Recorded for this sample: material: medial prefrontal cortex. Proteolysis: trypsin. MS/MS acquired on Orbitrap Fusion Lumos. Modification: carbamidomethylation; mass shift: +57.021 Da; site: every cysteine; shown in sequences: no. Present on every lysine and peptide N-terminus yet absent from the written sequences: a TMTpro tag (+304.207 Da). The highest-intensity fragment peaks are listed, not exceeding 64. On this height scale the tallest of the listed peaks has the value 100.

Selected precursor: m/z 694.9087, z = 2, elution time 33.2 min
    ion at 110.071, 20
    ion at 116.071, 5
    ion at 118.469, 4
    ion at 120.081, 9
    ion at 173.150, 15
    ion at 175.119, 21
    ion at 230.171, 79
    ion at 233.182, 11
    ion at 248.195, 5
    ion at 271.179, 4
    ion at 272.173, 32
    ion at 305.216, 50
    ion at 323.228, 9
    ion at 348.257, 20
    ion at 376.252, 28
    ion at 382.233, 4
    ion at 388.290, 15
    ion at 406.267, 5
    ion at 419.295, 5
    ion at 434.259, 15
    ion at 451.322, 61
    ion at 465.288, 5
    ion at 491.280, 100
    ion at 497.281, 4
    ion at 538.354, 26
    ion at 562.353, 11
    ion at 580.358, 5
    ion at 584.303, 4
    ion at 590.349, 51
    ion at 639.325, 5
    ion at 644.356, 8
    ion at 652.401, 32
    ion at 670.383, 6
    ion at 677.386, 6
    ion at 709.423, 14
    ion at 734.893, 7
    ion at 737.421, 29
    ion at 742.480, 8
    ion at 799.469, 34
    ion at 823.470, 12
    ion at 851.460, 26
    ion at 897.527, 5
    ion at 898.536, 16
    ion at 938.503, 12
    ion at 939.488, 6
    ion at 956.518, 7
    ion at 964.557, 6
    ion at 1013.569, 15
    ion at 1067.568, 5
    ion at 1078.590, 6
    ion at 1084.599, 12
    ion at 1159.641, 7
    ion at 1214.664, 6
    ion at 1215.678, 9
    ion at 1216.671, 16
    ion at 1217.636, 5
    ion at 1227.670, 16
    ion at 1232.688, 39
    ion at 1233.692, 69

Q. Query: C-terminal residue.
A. Residue: lysine (K).

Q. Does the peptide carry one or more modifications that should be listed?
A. No, none.

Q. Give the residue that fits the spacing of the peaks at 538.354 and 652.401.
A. The two peaks differ by 114.047; this matches asparagine (N), residue mass 114.043.

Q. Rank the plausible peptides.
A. ADVFNSK - 99%

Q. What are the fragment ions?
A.
120.081,immonium F
305.216,tag ion
348.257,a1
376.252,b1
451.322,y1
491.280,b2
538.354,y2
562.353,a3
590.349,b3
652.401,y3
709.423,a4
737.421,b4
799.469,y4
823.470,a5
851.460,b5
898.536,y5
938.503,b6
1013.569,y6

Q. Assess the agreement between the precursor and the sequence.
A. The error is +5.2 ppm, given a calculated m/z of 694.9051.